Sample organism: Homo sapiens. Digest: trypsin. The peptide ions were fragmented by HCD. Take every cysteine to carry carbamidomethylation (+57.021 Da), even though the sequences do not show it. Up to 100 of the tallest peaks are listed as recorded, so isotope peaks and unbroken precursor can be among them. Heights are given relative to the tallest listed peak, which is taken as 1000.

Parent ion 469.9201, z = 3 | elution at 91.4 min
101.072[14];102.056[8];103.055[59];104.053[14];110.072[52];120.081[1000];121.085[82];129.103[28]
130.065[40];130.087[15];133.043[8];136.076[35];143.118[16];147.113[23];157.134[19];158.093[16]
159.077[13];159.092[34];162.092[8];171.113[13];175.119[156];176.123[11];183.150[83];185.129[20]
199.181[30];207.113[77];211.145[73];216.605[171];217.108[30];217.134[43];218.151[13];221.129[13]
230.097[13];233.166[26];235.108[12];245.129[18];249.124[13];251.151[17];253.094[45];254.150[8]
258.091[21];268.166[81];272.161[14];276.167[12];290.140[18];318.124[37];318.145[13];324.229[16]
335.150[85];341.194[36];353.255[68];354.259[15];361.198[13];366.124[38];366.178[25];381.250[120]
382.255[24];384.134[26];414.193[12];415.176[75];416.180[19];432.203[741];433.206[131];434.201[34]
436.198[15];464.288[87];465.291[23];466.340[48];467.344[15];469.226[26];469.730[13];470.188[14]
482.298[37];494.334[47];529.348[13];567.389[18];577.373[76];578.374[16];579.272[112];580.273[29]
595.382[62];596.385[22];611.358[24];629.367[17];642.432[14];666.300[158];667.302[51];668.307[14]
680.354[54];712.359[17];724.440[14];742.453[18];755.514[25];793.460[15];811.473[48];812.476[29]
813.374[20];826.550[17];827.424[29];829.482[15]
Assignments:
* 120.081 = immonium F
* 432.203 = y3
* 216.605 = y3++
* 666.300 = y5
* 175.119 = y1
* 433.206 = y3 M+1
* 381.250 = b4
* 579.272 = y4
* 335.150 = y2
* 183.150 = a2
* 121.085 = immonium F M+1
* 268.166 = internal PLG
* 207.113 = internal FS-CO
* 577.373 = b6-H2O
* 415.176 = y3-NH3
* 211.145 = b2
* 353.255 = a4
* 595.382 = b6
* 667.302 = y5 M+1
* 811.473 = b8-H2O
* 466.340 = a5
* 494.334 = b5
* 217.134 = internal FP-CO
* 318.124 = y2-NH3
* 482.298 = internal PLGLT
* 217.108 = y3++ M+1
* 812.476 = b8-H2O M+1
* 580.273 = y4 M+1
* 382.255 = b4 M+1
* 596.385 = b6 M+1
* 258.091 = internal PC
* 813.374 = y6
* 416.180 = y3-NH3 M+1
* 290.140 = y4++
* 567.389 = a6
* 742.453 = b7
* 245.129 = internal FP
* 629.367 = internal PLGLTF
* 324.229 = b3
* 143.118 = internal LG-CO
* 578.374 = b6-H2O M+1
* 158.093 = y1-NH3
* 354.259 = a4 M+1
* 829.482 = b8
* 467.344 = a5 M+1
* 272.161 = internal GLT
* 668.307 = y5 M+2
* 724.440 = b7-H2O
* 171.113 = internal LG
* 230.097 = internal PC-CO
* 249.124 = internal TF
* 221.129 = internal TF-CO
* 235.108 = internal FS
* 414.193 = y3-H2O
* 176.123 = y1 M+1
* 133.043 = immonium C(cam)
* 254.150 = internal GLT-H2O
Match: LPLGLTFSFPCR, 99%
Modifications: only the fixed ones; Chemical formula: C66H102N16O16S; Calculated monoisotopic mass: 1406.7380 Da; Mass error: +0.3 ppm; Share of listed intensity explained: 79%; Protein match: Hexokinase HKDC1 (HKDC1, Q2TB90); Observed mass: 1406.738 Da